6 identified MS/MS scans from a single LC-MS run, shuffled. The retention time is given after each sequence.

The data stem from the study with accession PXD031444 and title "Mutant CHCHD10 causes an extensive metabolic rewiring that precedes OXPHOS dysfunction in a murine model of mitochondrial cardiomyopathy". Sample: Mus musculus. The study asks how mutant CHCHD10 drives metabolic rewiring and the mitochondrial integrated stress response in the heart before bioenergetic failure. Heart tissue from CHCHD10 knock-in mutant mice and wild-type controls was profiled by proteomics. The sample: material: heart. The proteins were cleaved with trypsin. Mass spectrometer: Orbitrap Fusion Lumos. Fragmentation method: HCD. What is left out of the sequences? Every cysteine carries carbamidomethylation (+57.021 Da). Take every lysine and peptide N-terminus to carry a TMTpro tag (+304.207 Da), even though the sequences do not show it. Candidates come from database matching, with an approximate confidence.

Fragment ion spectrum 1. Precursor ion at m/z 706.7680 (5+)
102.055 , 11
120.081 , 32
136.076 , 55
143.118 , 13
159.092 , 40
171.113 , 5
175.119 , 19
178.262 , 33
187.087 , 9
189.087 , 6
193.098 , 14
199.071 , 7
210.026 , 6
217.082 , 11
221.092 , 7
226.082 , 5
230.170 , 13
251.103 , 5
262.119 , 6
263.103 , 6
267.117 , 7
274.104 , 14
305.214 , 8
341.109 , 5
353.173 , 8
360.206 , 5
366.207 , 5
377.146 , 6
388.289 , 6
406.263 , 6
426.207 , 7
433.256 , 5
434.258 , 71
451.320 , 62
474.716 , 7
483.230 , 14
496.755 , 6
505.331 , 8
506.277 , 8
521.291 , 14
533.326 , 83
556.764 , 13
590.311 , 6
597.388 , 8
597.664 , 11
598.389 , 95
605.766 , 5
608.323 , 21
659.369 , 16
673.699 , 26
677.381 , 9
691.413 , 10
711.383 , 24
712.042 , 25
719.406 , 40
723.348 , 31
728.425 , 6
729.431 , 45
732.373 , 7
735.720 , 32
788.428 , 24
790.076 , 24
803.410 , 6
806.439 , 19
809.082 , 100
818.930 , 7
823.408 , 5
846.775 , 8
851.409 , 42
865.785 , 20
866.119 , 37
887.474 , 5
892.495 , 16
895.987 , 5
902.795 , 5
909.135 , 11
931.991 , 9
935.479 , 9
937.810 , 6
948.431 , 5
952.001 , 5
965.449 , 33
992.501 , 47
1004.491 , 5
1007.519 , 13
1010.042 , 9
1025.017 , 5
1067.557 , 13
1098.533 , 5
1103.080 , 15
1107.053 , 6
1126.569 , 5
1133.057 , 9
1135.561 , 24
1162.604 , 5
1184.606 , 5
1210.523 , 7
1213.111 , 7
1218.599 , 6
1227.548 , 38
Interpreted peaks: 102.055 imm. E; 136.076 imm. Y; 143.118 internal GL-CO; 159.092 imm. W; 171.113 internal GL; 175.119 y1; 189.087 internal SE-CO; 193.098 internal GY-CO; 199.071 internal SE-H2O; 217.082 internal SE; 221.092 internal GY; 274.104 internal SEG; 305.214 cleaved tag; 406.263 a1; 434.258 b1; 505.331 a2; 506.277 y4; 533.326 b2; 597.664 y12³⁺; 673.699 y14³⁺; 691.413 a3; 711.383 y9²⁺; 712.042 y15³⁺; 719.406 b3; 732.373 y6; 735.720 y16³⁺; 788.428 b4-H2O; 790.076 y17³⁺; 806.439 b4; 809.082 y18³⁺; 846.775 y19³⁺; 865.785 y20³⁺; 866.119 y20³⁺ M+1; 887.474 y12-NH3²⁺; 895.987 y12²⁺; 935.479 b5; 937.810 y22³⁺; 952.001 y13-NH3²⁺; 992.501 b6; 1010.042 y14²⁺; 1067.557 y15²⁺; 1103.080 y16²⁺; 1162.604 b8; 1184.606 y17²⁺; 1213.111 y18²⁺
First choice: EVWSEGLGYADVENRVPCKPETVMR, confident
Retention time: 69.4 min

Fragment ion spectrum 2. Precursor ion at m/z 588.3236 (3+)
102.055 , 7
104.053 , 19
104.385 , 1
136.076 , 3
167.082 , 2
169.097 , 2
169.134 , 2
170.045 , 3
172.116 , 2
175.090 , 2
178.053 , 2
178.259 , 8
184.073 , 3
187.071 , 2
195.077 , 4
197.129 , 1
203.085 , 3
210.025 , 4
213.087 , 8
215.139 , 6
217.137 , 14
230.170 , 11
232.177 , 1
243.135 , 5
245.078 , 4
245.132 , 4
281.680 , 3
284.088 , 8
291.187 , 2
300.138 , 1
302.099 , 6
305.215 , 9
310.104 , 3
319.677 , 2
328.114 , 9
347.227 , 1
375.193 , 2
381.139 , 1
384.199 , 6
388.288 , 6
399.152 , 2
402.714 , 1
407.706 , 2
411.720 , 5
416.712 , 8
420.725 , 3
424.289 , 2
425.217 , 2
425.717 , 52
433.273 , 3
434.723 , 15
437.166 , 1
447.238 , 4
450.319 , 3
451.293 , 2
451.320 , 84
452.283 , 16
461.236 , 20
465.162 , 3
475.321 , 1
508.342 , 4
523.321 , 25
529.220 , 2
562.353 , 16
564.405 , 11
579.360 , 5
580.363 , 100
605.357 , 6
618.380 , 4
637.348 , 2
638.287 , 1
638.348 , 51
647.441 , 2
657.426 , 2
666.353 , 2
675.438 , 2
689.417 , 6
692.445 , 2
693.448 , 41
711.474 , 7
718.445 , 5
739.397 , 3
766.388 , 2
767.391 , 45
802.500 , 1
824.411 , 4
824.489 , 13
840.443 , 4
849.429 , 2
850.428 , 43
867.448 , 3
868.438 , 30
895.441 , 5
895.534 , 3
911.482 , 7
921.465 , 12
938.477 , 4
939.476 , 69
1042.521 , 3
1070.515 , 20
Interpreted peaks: 102.055 imm. E; 104.053 imm. M; 175.090 internal AM-CO; 187.071 internal AD; 203.085 internal AM; 215.139 internal LE-CO; 217.137 internal ML-CO; 243.135 internal LE; 245.078 internal DE; 245.132 internal ML; 281.680 y2-H2O²⁺; 305.215 cleaved tag; 347.227 y3²⁺; 424.289 a1; 451.320 y1; 452.283 b1; 523.321 b2; 562.353 y2-H2O; 580.363 y2; 638.348 b3; 675.438 y3-H2O; 693.448 y3; 739.397 a4; 767.391 b4; 824.489 y4; 840.443 a5; 850.428 b5-H2O; 868.438 b5; 895.534 y5; 911.482 a6; 921.465 b6-H2O; 939.476 b6; 1042.521 a7; 1070.515 b7
First choice: FADETAMLEK, confident
Retention time: 66.9 min

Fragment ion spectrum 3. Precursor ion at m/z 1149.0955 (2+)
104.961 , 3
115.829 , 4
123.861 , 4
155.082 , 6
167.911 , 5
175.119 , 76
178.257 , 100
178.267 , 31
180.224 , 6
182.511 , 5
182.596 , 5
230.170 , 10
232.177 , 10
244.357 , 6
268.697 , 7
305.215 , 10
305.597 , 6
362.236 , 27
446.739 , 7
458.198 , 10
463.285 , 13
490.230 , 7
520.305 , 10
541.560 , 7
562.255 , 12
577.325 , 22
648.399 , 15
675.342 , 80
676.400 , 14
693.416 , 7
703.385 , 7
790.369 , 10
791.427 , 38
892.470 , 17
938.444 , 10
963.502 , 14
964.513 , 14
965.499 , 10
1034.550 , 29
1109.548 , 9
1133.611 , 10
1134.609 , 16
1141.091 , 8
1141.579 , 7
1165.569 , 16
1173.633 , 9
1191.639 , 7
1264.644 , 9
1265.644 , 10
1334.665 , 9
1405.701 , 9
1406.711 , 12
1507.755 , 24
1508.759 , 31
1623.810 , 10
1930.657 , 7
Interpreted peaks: 175.119 y1; 305.215 cleaved tag; 362.236 b1; 458.198 y4-NH3; 463.285 b2; 520.305 b3; 562.255 y5; 577.325 b4; 648.399 a5; 675.342 y6; 676.400 b5; 790.369 y7; 791.427 b6; 892.470 b7; 963.502 b8; 964.513 b8 M+1; 1034.550 b9; 1133.611 b10; 1334.665 y13; 1405.701 y14; 1406.711 y14 M+1
First choice: GTGGVDTAAVGAVFDISNADR, confident
Retention time: 78.8 min

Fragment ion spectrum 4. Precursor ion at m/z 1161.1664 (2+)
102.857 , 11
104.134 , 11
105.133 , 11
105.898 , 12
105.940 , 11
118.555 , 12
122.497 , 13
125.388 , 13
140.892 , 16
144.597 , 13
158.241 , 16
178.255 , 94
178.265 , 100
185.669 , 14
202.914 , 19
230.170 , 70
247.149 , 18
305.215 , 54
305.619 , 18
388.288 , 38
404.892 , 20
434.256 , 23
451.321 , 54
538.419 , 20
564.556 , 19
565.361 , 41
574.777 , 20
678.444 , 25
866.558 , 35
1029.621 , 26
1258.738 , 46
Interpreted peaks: 305.215 cleaved tag; 434.256 b1; 451.321 y1; 565.361 y2; 678.444 y3; 866.558 b2; 1029.621 b3
First choice: EKYIDQEELNK, confident
Retention time: 47.0 min

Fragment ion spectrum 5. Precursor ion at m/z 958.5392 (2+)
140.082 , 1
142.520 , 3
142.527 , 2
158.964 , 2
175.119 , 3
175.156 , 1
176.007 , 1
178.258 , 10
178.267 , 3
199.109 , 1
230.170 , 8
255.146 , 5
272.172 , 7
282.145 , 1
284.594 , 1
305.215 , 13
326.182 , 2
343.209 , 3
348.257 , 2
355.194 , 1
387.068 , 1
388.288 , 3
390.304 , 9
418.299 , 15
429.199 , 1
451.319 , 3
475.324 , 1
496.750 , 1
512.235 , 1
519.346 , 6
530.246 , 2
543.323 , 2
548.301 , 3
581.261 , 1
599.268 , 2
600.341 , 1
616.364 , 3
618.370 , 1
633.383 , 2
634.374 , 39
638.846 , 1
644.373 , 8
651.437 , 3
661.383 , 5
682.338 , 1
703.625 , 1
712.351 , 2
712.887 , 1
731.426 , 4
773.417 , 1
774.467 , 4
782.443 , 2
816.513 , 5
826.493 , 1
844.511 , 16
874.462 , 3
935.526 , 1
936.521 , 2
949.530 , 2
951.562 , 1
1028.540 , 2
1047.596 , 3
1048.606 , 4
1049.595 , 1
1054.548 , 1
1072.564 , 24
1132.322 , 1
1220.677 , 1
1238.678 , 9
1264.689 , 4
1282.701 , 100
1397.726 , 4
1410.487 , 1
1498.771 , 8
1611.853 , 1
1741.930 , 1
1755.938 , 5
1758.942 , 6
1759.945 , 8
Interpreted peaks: 175.119 y1; 199.109 internal PT; 255.146 y2-NH3; 272.172 y2; 305.215 cleaved tag; 326.182 y3-NH3; 343.209 y3; 390.304 a1; 418.299 b1; 429.199 internal PTTE; 519.346 b2; 530.246 internal PTTET; 543.323 y5; 616.364 b3-H2O; 634.374 b3; 644.373 y6; 731.426 b4; 773.417 y7; 816.513 a5; 826.493 b5-H2O; 844.511 b5; 874.462 y8; 949.530 precursor-H2O²⁺; 1054.548 y10-H2O; 1072.564 y10; 1264.689 y12-H2O; 1282.701 y12; 1397.726 y13; 1498.771 y14
First choice: LTDPIPTTETSIAPR, confident
Retention time: 61.9 min

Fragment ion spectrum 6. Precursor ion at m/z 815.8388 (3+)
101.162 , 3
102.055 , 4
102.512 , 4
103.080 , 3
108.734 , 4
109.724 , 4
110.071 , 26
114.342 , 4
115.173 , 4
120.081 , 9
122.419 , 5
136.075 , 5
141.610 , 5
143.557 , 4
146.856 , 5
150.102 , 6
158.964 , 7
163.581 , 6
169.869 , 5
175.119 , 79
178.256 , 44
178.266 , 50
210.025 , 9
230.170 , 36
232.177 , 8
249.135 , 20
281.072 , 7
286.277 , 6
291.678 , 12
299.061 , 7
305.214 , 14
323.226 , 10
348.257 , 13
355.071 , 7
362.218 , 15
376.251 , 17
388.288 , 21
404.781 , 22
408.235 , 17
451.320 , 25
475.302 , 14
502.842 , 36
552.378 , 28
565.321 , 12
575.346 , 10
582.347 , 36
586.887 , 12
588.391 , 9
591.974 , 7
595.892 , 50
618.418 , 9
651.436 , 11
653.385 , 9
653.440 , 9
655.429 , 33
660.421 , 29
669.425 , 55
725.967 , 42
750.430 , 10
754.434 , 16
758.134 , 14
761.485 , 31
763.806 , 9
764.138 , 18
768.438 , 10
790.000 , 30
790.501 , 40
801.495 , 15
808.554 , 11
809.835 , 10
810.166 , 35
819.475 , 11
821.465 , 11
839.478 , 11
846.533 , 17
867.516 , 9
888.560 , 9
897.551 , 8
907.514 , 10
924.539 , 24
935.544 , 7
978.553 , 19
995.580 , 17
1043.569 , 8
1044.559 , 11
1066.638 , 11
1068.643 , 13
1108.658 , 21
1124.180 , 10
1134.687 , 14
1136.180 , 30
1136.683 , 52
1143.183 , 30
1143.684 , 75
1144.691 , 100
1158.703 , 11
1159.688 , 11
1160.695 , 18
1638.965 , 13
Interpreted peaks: 120.081 imm. F; 175.119 y1; 291.678 y5²⁺; 305.214 cleaved tag; 348.257 a1; 376.251 b1; 404.781 b2²⁺; 408.235 internal PPGR; 502.842 b4²⁺; 552.378 b5²⁺; 565.321 y5-NH3; 582.347 y5; 586.887 b6-H2O²⁺; 595.892 b6²⁺; 653.385 y6; 660.421 b7-H2O²⁺; 669.425 b7²⁺; 725.967 b8²⁺; 754.434 y7; 761.485 b9²⁺; 790.000 b10²⁺; 790.501 b10²⁺ M+1; 808.554 b2; 809.835 precursor-H2O³⁺; 810.166 precursor-NH3³⁺; 819.475 y16²⁺; 846.533 b11²⁺; 867.516 y8; 907.514 y9-NH3; 924.539 y9; 978.553 y10-NH3; 995.580 y10; 1108.658 y11
First choice: AKPVVSFIAGITAPPGRR, confident
Retention time: 78.8 min